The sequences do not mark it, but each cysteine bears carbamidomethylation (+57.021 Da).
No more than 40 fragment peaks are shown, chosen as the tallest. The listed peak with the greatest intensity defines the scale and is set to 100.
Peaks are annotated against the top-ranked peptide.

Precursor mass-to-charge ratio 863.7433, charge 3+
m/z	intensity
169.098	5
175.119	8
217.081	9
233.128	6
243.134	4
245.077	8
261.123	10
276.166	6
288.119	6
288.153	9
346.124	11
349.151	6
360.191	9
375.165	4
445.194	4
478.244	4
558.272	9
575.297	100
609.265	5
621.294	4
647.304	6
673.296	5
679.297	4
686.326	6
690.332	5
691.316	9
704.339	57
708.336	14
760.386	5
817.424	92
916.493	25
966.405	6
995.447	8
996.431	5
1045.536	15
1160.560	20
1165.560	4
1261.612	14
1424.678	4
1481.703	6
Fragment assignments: 175.119: y1 +R; 276.166: y2 +T; 478.244: y4 +AM; 575.297: y5 +P; 288.153: y5^2+; 704.339: y6 +E; 817.424: y7 +I; 916.493: y8 +V; 1045.536: y9 +E; 1160.560: y10 +D; 1261.612: y11 +T; 1424.678: y12 +Y; 1481.703: y13 +G; 349.151: b3 +FSN; 609.265: b5 +PY; 708.336: b6 +V; 995.447: b9 +SAE; 1165.560: b11 +LG; 558.272: y5-17; 686.326: y6-18; 690.332: b6-18; 691.316: b6-17; 169.098: int. PA; 217.081: int. TD; 233.128: int. PY-28; 243.134: int. EL; 245.077: int. DE; 261.123: int. PY; 288.119: int. SAE; 346.124: int. TDE; 360.191: int. PYV; 375.165: int. NPY; 445.194: int. TDEV; 647.304: int. PYVSAE
Matches:
#1 FSNPYVSAELGYTDEVIEPAMTR | almost certain, 99%
Modifications: none
Precursor error: -0.9 ppm
Explained intensity: 95%
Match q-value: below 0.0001
Measured neutral mass: 2588.208 Da
Order not fixed by the main ion series: F1-N3, P4-Y5, S7-E9, A20-M21

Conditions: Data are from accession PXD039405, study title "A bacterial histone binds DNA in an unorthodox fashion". Experimental condition: organism: Bdellovibrio bacteriovorus; material: cells; extract: whole cell extract; method: Q Exactive, HCD, 120 min gradient. Digestion of the proteins employed trypsin. Fragmented by HCD.